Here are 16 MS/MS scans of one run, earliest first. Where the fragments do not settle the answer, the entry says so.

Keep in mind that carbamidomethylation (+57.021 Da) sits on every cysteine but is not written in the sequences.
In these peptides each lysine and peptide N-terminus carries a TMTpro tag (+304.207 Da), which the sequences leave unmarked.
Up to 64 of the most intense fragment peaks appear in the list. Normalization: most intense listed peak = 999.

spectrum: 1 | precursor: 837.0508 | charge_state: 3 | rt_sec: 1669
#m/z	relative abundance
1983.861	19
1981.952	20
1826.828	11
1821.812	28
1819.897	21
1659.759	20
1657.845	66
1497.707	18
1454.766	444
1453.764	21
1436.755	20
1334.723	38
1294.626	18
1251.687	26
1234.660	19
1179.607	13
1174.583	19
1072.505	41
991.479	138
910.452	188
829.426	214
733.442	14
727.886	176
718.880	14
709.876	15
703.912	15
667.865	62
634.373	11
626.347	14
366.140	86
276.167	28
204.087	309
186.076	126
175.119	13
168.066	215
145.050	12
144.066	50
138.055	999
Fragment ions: 138.055 [oxonium HexNAc fragment], 1454.766 [Y1], 204.087 [oxonium HexNAc], 168.066 [oxonium HexNAc-2H2O], 829.426 [Y2^2], 910.452 [Y3^2], 727.886 [Y1^2], 991.479 [Y4^2], 186.076 [oxonium HexNAc-H2O], 366.140 [oxonium HexHexNAc], 1657.845 [Y2], 144.066 [oxonium HexNAc fragment], 1072.505 [Y5^2], 276.167 [y2], 1251.687 [Y0], 1819.897 [Y3], 1981.952 [Y4], 733.442 [b4], 626.347 [Y0^2], 175.119 [y1], 634.373 [b3]
Sequences that fit:
1. SELVN[Glycan:HexNAc3Hex4]ETR (probable)
Elemental formula: C94[13C]7H170N16[15N]2O54
Species: Homo sapiens
Order not fixed by the main ion series: S1-L3, N5-E6

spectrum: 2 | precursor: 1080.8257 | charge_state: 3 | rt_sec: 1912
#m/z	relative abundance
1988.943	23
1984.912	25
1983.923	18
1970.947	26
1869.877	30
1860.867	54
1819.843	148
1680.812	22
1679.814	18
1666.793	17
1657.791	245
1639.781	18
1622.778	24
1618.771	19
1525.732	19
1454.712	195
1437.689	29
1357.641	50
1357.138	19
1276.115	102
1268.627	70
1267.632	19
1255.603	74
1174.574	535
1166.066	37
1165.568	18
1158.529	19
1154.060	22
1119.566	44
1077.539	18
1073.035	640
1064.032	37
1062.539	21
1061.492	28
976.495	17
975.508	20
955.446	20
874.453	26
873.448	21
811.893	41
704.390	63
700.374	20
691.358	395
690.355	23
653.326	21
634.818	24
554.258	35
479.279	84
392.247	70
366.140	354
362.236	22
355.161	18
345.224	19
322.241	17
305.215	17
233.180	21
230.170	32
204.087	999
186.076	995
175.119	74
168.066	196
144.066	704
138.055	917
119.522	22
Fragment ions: 204.087 [oxonium HexNAc], 186.076 [oxonium HexNAc-H2O], 138.055 [oxonium HexNAc fragment], 144.066 [oxonium HexNAc fragment], 1073.035 [Y0^2], 1174.574 [Y1^2], 691.358 [b4], 366.140 [oxonium HexHexNAc], 168.066 [oxonium HexNAc-2H2O], 1454.712 [y13], 479.279 [b2], 175.119 [y1], 392.247 [b1], 554.258 [y4], 1437.689 [y13-NH3], 1970.947 [b16], 653.326 [y5], 955.446 [y8], 1077.539 [b8], 305.215 [cleaved tag], 1666.793 [y15], 976.495 [b7]
Sequences that fit:
1. SSPDPTSTLSNTVSYER + O-linked sugar of composition HexNAc3Hex3 (+1095.397 Da) (site open) (probable)

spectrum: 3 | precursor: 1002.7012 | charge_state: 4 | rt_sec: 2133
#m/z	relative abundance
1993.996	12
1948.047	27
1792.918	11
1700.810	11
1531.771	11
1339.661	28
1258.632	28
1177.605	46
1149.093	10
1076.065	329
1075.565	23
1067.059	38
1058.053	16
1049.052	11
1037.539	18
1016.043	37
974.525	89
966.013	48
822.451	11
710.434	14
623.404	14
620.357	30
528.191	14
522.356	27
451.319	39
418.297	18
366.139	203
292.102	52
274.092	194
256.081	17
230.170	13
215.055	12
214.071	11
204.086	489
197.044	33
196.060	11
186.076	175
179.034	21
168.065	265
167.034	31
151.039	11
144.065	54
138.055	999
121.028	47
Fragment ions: 138.055 [oxonium HexNAc fragment], 204.086 [oxonium HexNAc], 1076.065 [Y1^2], 168.065 [oxonium HexNAc-2H2O], 366.139 [oxonium HexHexNAc], 274.092 [oxonium NeuAc-H2O], 186.076 [oxonium HexNAc-H2O], 974.525 [Y0^2], 144.065 [oxonium HexNAc fragment], 292.102 [oxonium NeuAc], 1177.605 [Y2^2], 451.319 [y1], 620.357 [b3], 1339.661 [Y4^2], 1258.632 [Y3^2], 522.356 [y2], 1948.047 [Y0], 1037.539 [b7], 418.297 [b1], 528.191 [oxonium Hex2HexNAc], 710.434 [y4], 623.404 [y3], 822.451 [b5], 1149.093 [Y1+Fuc^2]
Sequences that fit:
1. LSDTTSQSN[Glycan:HexNAc4Hex5Fuc1NeuAc1]STAK (probable)
Elemental formula: C147[13C]14H269N23[15N]4O88
Species: Homo sapiens
Order not fixed by the main ion series: S2-D3, S6-Q7, S8-N9

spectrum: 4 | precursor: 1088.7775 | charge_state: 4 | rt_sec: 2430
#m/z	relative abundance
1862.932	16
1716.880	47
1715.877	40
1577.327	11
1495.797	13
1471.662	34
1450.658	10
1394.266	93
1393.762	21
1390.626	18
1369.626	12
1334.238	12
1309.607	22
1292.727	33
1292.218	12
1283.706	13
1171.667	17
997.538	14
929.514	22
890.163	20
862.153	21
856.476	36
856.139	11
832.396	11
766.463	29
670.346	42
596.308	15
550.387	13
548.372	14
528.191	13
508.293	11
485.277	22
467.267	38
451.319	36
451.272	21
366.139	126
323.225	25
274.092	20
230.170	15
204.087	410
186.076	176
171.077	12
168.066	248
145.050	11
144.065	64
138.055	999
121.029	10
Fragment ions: 138.055 [oxonium HexNAc fragment], 204.087 [oxonium HexNAc], 168.066 [oxonium HexNAc-2H2O], 186.076 [oxonium HexNAc-H2O], 366.139 [oxonium HexHexNAc], 144.065 [oxonium HexNAc fragment], 451.319 [y1], 1292.727 [Y0^2 isotope], 766.463 [y4], 929.514 [Y1^3], 1393.762 [Y1^2], 550.387 [y2], 528.191 [oxonium Hex2HexNAc], 1292.218 [Y0^2]
Sequences that fit:
1. GKEGHFYYNISEVK with an N-glycan of about 1769 Da, composition not settled (probable)

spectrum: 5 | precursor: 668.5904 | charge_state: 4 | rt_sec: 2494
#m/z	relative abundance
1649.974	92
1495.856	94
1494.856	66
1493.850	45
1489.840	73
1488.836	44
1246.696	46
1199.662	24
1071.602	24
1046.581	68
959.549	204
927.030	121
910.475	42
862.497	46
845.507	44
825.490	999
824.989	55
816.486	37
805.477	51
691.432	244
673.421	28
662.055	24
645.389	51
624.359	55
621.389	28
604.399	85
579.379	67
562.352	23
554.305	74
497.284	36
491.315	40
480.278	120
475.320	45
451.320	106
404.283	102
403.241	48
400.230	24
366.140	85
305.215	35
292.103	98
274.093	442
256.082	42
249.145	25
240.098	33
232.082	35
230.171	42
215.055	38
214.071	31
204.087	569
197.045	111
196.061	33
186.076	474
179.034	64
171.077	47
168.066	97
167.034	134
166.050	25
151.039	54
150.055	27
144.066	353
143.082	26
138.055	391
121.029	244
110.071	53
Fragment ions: 825.490 [Y0^2], 204.087 [oxonium HexNAc], 186.076 [oxonium HexNAc-H2O], 274.093 [oxonium NeuAc-H2O], 138.055 [oxonium HexNAc fragment], 144.066 [oxonium HexNAc fragment], 691.432 [b4], 959.549 [y6], 927.030 [Y1^2], 480.278 [y6^2], 451.320 [y1], 404.283 [b1], 292.103 [oxonium NeuAc], 168.066 [oxonium HexNAc-2H2O], 1649.974 [Y0], 604.399 [b3], 366.140 [oxonium HexHexNAc], 1046.581 [y7], 579.379 [y2], 805.477 [y4], 403.241 [y4^2], 862.497 [y5], 1246.696 [y9], 845.507 [b6], 491.315 [b2], 305.215 [cleaved tag], 673.421 [b4-H2O], 1199.662 [b9], 1071.602 [b8], 562.352 [y2-NH3]
Sequences that fit:
1. VSLSPGPEQK + O-linked sugar of composition HexNAc2Hex2NeuAc1 (+1021.360 Da) (site open) (probable)

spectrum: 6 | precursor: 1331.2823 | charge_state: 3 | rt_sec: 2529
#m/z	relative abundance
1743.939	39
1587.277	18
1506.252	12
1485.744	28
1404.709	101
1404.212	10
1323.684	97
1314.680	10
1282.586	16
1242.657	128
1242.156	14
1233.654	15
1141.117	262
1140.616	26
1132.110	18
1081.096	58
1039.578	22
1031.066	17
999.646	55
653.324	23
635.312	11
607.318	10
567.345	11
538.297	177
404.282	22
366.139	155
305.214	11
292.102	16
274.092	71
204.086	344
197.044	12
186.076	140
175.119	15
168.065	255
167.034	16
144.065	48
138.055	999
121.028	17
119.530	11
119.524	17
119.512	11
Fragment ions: 138.055 [oxonium HexNAc fragment], 204.086 [oxonium HexNAc], 1141.117 [Y1^2 isotope], 168.065 [oxonium HexNAc-2H2O], 538.297 [y4], 366.139 [oxonium HexHexNAc], 186.076 [oxonium HexNAc-H2O], 1242.657 [Y2^2 isotope], 1404.709 [Y4^2 isotope], 274.092 [oxonium NeuAc-H2O], 999.646 [b3], 144.065 [oxonium HexNAc fragment], 1140.616 [Y1^2], 404.282 [b1], 292.102 [oxonium NeuAc], 175.119 [y1], 1242.156 [Y2^2], 305.214 [cleaved tag], 635.312 [y5-NH3], 567.345 [b2], 1404.212 [Y4^2]
Sequences that fit:
1. VYKPSAGN[Glycan:HexNAc4Hex5NeuAc1]NSLYR selected as M+1 (probable)
Elemental formula: C154[13C]14H270N26[15N]4O79
Species: Homo sapiens
Order not fixed by the main ion series: P4-N9, S10-Y12

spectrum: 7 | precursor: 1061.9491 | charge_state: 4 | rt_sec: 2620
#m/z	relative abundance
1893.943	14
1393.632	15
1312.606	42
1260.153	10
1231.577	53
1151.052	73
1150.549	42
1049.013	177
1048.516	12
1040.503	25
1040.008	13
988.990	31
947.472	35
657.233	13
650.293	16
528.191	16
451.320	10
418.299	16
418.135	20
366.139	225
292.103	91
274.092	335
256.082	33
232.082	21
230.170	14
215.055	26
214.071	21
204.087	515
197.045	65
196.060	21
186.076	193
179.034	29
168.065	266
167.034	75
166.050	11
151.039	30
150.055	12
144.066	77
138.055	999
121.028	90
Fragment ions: nothing assigned
Sequences that fit: unknown

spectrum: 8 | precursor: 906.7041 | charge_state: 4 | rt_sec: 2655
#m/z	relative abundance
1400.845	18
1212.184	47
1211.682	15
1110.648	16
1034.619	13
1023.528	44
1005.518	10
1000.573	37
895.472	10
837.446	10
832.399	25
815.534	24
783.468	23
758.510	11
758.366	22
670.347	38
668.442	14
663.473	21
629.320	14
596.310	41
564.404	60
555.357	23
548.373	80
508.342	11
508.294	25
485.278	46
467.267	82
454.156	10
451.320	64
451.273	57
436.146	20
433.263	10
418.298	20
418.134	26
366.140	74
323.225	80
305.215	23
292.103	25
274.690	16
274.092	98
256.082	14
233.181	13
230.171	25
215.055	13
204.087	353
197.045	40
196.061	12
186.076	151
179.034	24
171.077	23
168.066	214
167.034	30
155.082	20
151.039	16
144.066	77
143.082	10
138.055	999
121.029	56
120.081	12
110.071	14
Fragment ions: 138.055 [oxonium HexNAc fragment], 204.087 [oxonium HexNAc], 168.066 [oxonium HexNAc-2H2O], 186.076 [oxonium HexNAc-H2O], 144.066 [oxonium HexNAc fragment], 366.140 [oxonium HexHexNAc], 451.320 [y1], 564.404 [y2], 1212.184 [Y1^2], 305.215 [cleaved tag], 663.473 [y3], 155.082 [internal-PG], 1400.845 [y11], 1110.648 [Y0^2], 1034.619 [y7]
Sequences that fit:
1. ANTTQPGIVEGGQVLK carrying about 1404 Da of N-glycan of unsettled composition (probable)

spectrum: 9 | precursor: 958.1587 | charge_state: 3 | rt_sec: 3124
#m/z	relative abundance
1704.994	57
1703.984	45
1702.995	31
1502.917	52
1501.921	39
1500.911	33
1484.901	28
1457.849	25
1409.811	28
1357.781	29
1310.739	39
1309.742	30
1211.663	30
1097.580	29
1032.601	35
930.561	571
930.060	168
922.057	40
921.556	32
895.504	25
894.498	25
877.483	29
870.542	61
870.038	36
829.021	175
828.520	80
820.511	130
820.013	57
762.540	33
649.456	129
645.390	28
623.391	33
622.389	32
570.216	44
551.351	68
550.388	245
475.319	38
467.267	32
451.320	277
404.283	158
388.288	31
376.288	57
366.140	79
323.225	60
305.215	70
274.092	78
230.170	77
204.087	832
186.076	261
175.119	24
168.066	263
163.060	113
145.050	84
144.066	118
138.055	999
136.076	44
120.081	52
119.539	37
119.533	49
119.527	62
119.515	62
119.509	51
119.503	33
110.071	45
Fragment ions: 138.055 [oxonium HexNAc fragment], 204.087 [oxonium HexNAc], 451.320 [y1], 168.066 [oxonium HexNAc-2H2O], 186.076 [oxonium HexNAc-H2O], 550.388 [y2], 930.060 [Y1^2], 404.283 [b1], 649.456 [y3], 144.066 [oxonium HexNAc fragment], 828.520 [Y0^2], 366.140 [oxonium HexHexNAc], 305.215 [cleaved tag], 551.351 [b2], 376.288 [a1], 120.081 [Imm-F], 762.540 [y4], 622.389 [b3], 895.504 [b6 isotope], 894.498 [b6]
Sequences that fit:
1. VFAN[Glycan:HexNAc2Hex5]GTLVVK (probable)
Elemental formula: C111[13C]14H208N16[15N]4O54
Species: Homo sapiens
Order not fixed by the main ion series: N4-T6

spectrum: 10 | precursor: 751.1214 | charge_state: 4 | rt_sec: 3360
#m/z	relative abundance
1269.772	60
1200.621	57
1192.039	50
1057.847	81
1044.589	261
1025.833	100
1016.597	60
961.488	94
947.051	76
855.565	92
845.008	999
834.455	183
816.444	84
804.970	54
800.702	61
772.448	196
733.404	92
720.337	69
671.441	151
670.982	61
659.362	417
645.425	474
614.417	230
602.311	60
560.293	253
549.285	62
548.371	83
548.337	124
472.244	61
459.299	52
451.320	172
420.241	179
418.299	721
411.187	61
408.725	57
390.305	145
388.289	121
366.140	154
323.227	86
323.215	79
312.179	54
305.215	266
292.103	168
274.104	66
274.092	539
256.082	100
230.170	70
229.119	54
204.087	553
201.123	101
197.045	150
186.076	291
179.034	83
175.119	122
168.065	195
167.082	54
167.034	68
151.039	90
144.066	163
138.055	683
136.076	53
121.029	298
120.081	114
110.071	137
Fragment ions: 845.008 [Y0^2], 138.055 [oxonium HexNAc fragment], 204.087 [oxonium HexNAc], 274.092 [oxonium NeuAc-H2O], 645.425 [y3], 186.076 [oxonium HexNAc-H2O], 305.215 [cleaved tag], 1044.589 [b7], 168.065 [oxonium HexNAc-2H2O], 834.455 [b5], 420.241 [b1], 451.320 [y1], 292.103 [oxonium NeuAc], 144.066 [oxonium HexNAc fragment], 366.140 [oxonium HexHexNAc], 855.565 [y5], 733.404 [b4], 816.444 [b5-H2O], 548.371 [y2], 323.215 [y3^2], 549.285 [b2], 1016.597 [a7], 602.311 [b3-H2O], 1269.772 [y9]
Sequences that fit:
1. DEAIT[Glycan:O-HexNAc2Hex2NeuAc2]PLPPK (probable)
Elemental formula: C115[13C]14H211N17[15N]4O58
Species: Homo sapiens
Order not fixed by the main ion series: A3-I4, P6-L7

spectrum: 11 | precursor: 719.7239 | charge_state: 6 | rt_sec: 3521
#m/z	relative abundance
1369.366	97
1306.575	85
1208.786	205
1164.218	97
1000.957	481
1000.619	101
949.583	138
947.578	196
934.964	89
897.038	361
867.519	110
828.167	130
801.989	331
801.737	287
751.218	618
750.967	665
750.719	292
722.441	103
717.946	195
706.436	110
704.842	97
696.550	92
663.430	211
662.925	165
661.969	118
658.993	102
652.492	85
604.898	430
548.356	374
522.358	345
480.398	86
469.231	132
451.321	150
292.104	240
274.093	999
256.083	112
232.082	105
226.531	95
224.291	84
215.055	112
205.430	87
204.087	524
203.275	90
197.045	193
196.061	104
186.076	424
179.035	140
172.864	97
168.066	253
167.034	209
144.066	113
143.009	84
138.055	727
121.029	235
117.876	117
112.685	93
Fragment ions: 274.093 [oxonium NeuAc-H2O], 138.055 [oxonium HexNAc fragment], 750.967 [Y0^4], 751.218 [Y0^4 isotope], 204.087 [oxonium HexNAc], 1000.957 [Y0^3], 604.898 [b6^2], 186.076 [oxonium HexNAc-H2O], 548.356 [b5^2], 897.038 [y11^2], 522.358 [y2], 801.989 [Y1^4 isotope], 801.737 [Y1^4], 168.066 [oxonium HexNAc-2H2O], 292.104 [oxonium NeuAc], 663.430 [y7^2 isotope], 1208.786 [b6], 717.946 [b8^2], 662.925 [y7^2], 451.321 [y1], 469.231 [internal-PEIE], 144.066 [oxonium HexNAc fragment], 867.519 [b11^2], 722.441 [y4]
Sequences that fit:
1. KSATVIPEIEGIKAEAK, carrying O-linked sugar of composition HexNAc2Hex2NeuAc2 (+1312.455 Da) at an undetermined site (probable)

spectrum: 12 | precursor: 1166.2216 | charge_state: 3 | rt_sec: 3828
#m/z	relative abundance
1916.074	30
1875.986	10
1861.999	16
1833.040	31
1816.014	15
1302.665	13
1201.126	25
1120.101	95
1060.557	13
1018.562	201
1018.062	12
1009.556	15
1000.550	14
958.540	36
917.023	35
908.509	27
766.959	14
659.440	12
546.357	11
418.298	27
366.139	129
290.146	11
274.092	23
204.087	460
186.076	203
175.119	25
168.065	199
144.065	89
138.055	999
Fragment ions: 138.055 [oxonium HexNAc fragment], 204.087 [oxonium HexNAc], 186.076 [oxonium HexNAc-H2O], 1018.562 [Y1^2], 168.065 [oxonium HexNAc-2H2O], 366.139 [oxonium HexHexNAc], 1120.101 [Y2^2], 144.065 [oxonium HexNAc fragment], 917.023 [Y0^2], 1833.040 [Y0], 418.298 [b1], 1201.126 [Y3^2], 175.119 [y1], 1060.557 [y9], 659.440 [b4], 546.357 [b3], 290.146 [y2]
Sequences that fit:
1. LGALN[Glycan:HexNAc5Hex4]SSLQLLEDR (probable)
Elemental formula: C137[13C]7H243N25[15N]2O71
Species: Homo sapiens
Order not fixed by the main ion series: G2-A3, S6-E12

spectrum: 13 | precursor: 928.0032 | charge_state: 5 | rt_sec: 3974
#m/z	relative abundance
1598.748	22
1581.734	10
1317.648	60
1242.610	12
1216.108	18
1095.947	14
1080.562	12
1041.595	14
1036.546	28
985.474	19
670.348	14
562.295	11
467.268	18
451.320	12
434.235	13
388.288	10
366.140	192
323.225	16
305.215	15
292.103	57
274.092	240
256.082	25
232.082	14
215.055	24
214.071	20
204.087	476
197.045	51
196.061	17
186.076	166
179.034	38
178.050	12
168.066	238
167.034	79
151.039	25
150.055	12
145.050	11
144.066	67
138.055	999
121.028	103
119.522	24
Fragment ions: 138.055 [oxonium HexNAc fragment], 204.087 [oxonium HexNAc], 274.092 [oxonium NeuAc-H2O], 168.066 [oxonium HexNAc-2H2O], 366.140 [oxonium HexHexNAc], 186.076 [oxonium HexNAc-H2O], 144.066 [oxonium HexNAc fragment], 1317.648 [Y1^2], 292.103 [oxonium NeuAc], 1598.748 [y15], 985.474 [y8], 1216.108 [Y0^2], 305.215 [cleaved tag], 434.235 [y4], 1242.610 [y11], 562.295 [y5]
Sequences that fit:
1. EN[Glycan:HexNAc4Hex5NeuAc2]LTAPGSDSAVFFEQGTTR (probable)
Elemental formula: C183[13C]7H300N32[15N]2O98
Species: Homo sapiens
Order not fixed by the main ion series: E1-A5, P6-D9, S10-V12, F13-E15, G17-R20

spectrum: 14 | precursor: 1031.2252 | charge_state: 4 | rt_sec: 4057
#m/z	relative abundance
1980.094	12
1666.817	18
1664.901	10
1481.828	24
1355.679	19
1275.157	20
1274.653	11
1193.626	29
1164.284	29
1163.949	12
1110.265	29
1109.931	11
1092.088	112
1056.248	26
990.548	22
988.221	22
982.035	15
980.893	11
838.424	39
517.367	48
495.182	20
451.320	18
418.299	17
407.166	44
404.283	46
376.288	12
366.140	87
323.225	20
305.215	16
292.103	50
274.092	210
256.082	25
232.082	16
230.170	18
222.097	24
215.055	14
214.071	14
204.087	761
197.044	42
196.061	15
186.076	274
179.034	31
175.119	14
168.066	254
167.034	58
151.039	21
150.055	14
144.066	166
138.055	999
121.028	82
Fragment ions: 138.055 [oxonium HexNAc fragment], 204.087 [oxonium HexNAc], 186.076 [oxonium HexNAc-H2O], 168.066 [oxonium HexNAc-2H2O], 274.092 [oxonium NeuAc-H2O], 144.066 [oxonium HexNAc fragment], 1092.088 [Y1^2], 366.140 [oxonium HexHexNAc], 292.103 [oxonium NeuAc], 517.367 [b2], 404.283 [b1], 838.424 [y6], 1193.626 [Y2^2], 990.548 [Y0^2], 1275.157 [Y3^2 isotope], 1355.679 [Y4^2], 305.215 [cleaved tag], 175.119 [y1], 376.288 [a1], 1980.094 [Y0], 1274.653 [Y3^2]
Sequences that fit:
1. VLPVNVTDYCQLVR, glycosylated (about 2142 Da of glycan, composition uncertain) (probable)

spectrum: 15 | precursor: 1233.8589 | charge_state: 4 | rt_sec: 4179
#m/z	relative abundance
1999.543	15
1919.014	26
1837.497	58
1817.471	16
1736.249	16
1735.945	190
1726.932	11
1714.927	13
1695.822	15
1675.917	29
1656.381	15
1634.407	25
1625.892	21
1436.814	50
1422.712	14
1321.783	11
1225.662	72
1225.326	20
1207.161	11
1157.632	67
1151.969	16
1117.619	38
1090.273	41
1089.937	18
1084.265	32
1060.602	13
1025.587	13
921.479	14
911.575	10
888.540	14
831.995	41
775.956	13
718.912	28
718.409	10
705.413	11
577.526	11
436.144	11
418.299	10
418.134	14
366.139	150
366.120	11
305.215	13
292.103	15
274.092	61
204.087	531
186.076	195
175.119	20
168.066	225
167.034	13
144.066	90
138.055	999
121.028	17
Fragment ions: 138.055 [oxonium HexNAc fragment], 204.087 [oxonium HexNAc], 168.066 [oxonium HexNAc-2H2O], 186.076 [oxonium HexNAc-H2O], 1735.945 [Y1^2], 366.139 [oxonium HexHexNAc], 144.066 [oxonium HexNAc fragment], 1225.662 [Y2^3 isotope], 1157.632 [Y1^3], 1837.497 [Y2^2], 1436.814 [b10], 831.995 [b12^2], 1090.273 [Y0^3 isotope], 1117.619 [b18^2], 718.912 [b10^2], 1634.407 [Y0^2], 175.119 [y1], 1225.326 [Y2^3], 1089.937 [Y0^3], 1999.543 [Y4^2], 888.540 [b13^2], 921.479 [y8], 305.215 [cleaved tag], 1060.602 [b17^2], 1321.783 [b9], 911.575 [b5], 418.299 [b1]
Sequences that fit:
1. LSLHRPALEDLLLGSEANLTCTLTGLR plus an N-glycan near 1664 Da; its composition is open, taking the precursor as the M+1 isotope peak (probable)

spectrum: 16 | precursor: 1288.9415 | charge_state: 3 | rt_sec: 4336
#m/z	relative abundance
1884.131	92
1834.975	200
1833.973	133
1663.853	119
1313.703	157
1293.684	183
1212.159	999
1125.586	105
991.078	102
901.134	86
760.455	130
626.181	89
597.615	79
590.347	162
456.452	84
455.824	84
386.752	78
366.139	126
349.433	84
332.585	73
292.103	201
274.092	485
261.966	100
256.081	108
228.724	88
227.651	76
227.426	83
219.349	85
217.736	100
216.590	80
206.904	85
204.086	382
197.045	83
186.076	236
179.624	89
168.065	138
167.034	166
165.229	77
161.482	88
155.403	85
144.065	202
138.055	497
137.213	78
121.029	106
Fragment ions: nothing assigned
Sequences that fit: none found

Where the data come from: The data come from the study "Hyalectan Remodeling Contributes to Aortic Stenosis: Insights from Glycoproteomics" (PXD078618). Origin (species): Homo sapiens. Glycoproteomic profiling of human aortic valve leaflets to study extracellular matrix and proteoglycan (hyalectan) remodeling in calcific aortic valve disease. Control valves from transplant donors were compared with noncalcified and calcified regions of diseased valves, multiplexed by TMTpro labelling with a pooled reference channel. Recorded for this sample: material: aortic valve leaflet; extract: guanidine HCl extract, glycopeptide enriched (HILIC-Z); multiplexed groups: control valve, noncalcified and calcified regions of diseased valve, pooled reference. Enzyme used for proteolysis: trypsin. For these measurements the instrument was Orbitrap Ascend and fragmentation was done by HCD.